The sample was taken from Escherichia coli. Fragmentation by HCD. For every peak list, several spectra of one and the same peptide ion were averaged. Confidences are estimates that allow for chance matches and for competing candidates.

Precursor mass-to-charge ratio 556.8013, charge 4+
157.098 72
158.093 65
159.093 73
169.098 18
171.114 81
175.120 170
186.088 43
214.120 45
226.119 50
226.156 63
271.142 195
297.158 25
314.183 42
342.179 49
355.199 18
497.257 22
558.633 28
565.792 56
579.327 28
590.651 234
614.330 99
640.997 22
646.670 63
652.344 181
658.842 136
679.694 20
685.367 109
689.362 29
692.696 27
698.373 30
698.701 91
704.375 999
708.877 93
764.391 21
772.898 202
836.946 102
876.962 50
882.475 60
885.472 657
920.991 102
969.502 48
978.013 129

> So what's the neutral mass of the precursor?
Result 2223.176 Da; calc: (m/z − 1.00728) × 4.

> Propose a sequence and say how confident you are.
IGVNAPKEVSVHREEIYQR
How sure: near certain

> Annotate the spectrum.
704.375 y18+++
885.472 y14++
590.651 y14+++
772.898 y12++
271.142 int(GVN)
652.344 y16+++
175.120 y1
658.842 y10++
978.013 y16++
685.367 y17+++
836.946 y13++
920.991 y15++
614.330 y15+++
171.114 b2
157.098 int(GV)
158.093 y1-NH3
226.156 int(PK)
565.792 y8++
876.962 y14-NH3++
342.179 int(GVNA)
969.502 y16-NH3++
214.120 int(VN)
186.088 int(NA)
579.327 y4
497.257 y7++
764.391 y12-NH3++
355.199 int(PKE)
169.098 int(AP)

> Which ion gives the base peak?
At m/z 704.375: y18+++, corresponding to the last 18 residues (GVNAPKEVSVHREEIYQR), charge 3+.

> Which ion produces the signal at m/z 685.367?
The m/z 685.367 peak is y17+++, meaning the last 17 residues (VNAPKEVSVHREEIYQR), charge 3+.

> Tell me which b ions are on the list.
b2.